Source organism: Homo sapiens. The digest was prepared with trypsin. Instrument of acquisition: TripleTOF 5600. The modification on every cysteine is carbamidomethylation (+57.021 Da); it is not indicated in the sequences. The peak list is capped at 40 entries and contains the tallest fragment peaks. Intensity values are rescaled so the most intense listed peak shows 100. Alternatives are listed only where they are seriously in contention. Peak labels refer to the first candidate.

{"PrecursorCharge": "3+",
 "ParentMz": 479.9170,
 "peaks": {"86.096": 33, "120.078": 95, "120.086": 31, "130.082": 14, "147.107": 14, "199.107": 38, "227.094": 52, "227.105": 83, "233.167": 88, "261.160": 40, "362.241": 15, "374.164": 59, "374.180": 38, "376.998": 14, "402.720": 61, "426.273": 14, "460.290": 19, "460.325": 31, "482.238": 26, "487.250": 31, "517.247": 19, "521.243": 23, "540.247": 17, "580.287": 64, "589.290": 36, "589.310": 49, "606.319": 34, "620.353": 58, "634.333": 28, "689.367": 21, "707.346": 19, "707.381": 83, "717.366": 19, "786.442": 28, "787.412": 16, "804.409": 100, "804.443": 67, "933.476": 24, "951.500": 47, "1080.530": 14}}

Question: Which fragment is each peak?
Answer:
  620.353 y5+
  707.381 y6+
  804.443 y7+
  402.720 y7++
  951.500 y8+
  1080.530 y9+
  589.290 y10++
  261.160 b2+
  487.250 b4+
  634.333 b5+
  689.367 y6-H2O+
  787.412 y7-NH3+
  933.476 y8-H2O+
  580.287 y10-H2O++
  233.167 a2+
  199.107 internal PE-CO
  227.105 internal PE
  86.096 immonium L/I
  120.078 immonium F

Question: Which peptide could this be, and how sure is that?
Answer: FLPEFPSCSLLK, confident

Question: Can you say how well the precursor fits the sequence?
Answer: Referenced to the computed m/z of 479.9197, the error is -5.7 ppm.

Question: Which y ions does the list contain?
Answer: y5, y6, y7, y8, y9 and y10.

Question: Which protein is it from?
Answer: Leucine-rich repeat-containing protein 40 (LRRC40, Q9H9A6), residues 257 to 268.